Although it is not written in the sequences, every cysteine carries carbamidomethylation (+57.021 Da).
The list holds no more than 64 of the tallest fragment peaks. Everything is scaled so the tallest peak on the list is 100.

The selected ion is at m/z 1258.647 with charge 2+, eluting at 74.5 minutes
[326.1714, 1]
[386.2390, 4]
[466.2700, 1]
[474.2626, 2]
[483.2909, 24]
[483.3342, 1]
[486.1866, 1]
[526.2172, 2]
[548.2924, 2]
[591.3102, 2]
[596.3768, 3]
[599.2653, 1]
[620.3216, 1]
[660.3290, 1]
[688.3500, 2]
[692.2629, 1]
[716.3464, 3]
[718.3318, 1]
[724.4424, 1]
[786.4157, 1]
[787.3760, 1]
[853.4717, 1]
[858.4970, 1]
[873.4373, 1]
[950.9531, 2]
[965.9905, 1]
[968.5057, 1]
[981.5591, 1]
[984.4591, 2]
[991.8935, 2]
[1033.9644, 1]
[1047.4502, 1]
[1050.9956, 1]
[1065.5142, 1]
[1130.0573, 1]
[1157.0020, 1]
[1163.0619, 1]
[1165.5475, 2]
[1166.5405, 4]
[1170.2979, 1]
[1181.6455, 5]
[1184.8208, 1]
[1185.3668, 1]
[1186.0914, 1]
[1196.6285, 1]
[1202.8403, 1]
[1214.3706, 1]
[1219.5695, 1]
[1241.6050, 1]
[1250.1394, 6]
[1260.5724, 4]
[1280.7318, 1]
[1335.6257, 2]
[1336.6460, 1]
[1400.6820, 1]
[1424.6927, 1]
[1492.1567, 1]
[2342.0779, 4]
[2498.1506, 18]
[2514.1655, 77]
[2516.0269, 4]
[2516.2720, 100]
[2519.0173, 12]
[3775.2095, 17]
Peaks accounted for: b3-H2O at 326.17; y4 at 386.24; y5-NH3 at 466.27; y5 at 483.29; y6 at 596.38; b6-H2O at 599.27; a7 at 688.35; b7 at 716.35; y7 at 724.44; b8 at 787.38; y8 at 853.47; b10-H2O at 984.46; b11 at 1165.55; y11 at 1181.65; b12-NH3 at 1219.57; p-NH3^2+ at 1250.14; y12 at 1280.73; b13 at 1335.63; p at 2516.27
What it could be: {"ITESADVASQYAVSLQEQLPPAAK": 0.90}
Intensity explained: 46%
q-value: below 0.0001
Order taken from the database: I1-V7, S9-Y11, S14-Q16, P21-K24

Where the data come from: The peptides result from digestion with trypsin. MS used: timsTOF Pro.